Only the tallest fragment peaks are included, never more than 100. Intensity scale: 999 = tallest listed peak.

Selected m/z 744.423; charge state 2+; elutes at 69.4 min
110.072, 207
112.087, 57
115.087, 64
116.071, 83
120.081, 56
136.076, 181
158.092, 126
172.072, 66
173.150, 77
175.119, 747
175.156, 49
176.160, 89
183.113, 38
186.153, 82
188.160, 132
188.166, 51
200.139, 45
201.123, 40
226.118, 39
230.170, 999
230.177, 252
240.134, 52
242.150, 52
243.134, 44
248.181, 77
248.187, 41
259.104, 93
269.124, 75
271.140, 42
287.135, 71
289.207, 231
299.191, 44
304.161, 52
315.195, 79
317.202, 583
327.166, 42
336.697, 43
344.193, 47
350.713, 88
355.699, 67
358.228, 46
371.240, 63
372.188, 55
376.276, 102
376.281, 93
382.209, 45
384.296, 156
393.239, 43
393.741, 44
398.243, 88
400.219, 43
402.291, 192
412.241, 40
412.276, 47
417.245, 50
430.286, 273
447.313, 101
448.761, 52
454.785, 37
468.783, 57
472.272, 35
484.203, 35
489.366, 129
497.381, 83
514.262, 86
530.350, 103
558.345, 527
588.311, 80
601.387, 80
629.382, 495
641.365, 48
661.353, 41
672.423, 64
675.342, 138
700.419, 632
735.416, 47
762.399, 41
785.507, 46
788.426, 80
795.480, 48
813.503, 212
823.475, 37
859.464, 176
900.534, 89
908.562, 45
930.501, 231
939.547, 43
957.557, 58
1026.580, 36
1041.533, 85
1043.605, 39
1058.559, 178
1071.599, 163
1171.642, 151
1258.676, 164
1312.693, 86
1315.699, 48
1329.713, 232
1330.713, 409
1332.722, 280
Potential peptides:
* [TMT6plex]-SLQAALSGNLER (near certain)
Elemental formula: C60[13C]4H111N18[15N]O21 | Monoisotopic mass: 1486.8306 Da | Share of listed intensity explained: 61% | Bond coverage: 11 of 11 | Protein's organism: Homo sapiens | Neutral mass: 1486.831 Da | Order not fixed by the main ion series: none
Ions assigned: 112.087 imm. R-NH3 | 158.092 y1-NH3 | 172.072 internal-GN | 175.119 y1 | 183.113 internal-LS-H2O | 201.123 internal-LS | 230.170 cleaved tag | 242.150 internal-LQ | 243.134 internal-LE | 259.104 internal-SGN | 271.140 internal-QAA | 287.135 y2-NH3 | 289.207 a1 | 304.161 y2 | 317.202 b1 | 372.188 internal-LSGN | 400.219 y3-NH3 | 402.291 a2 | 412.276 b2-H2O | 417.245 y3 | 430.286 b2 | 514.262 y4-NH3 | 530.350 a3 | 558.345 b3 | 588.311 y5 | 601.387 a4 | 629.382 b4 | 672.423 a5 | 675.342 y6 | 700.419 b5 | 735.416 p-H2O 2+ | 785.507 a6 | 788.426 y7 | 813.503 b6 | 859.464 y8 | 900.534 b7 | 930.501 y9 | 939.547 b8-H2O | 957.557 b8 | 1041.533 y10-NH3 | 1043.605 a9 | 1058.559 y10 | 1071.599 b9 | 1171.642 y11

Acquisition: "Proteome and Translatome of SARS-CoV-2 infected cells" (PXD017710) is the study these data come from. Sample source (organism): Homo sapiens. Experimental condition: run type: fraction series; material: cells; fraction: 5. Protein cleavage by trypsin. Acquired on Q Exactive HF with HCD.